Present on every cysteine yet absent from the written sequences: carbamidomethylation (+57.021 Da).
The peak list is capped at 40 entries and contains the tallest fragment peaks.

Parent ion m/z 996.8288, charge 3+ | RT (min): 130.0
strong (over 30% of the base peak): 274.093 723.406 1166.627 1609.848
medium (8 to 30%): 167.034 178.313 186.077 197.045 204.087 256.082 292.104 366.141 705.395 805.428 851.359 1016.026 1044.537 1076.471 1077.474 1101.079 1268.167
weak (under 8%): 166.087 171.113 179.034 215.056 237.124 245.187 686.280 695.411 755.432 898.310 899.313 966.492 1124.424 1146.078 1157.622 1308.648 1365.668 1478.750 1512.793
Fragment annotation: no ion series assigned
Possible sequences: not identified

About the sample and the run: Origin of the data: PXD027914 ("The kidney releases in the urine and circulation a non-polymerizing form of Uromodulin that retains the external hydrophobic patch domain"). This one is from Homo sapiens. Recorded for this sample: method: Orbitrap Fusion Lumos, chymotrypsin digest, EThcD. enzyme=chymotrypsin. Fragmentation used: HCD.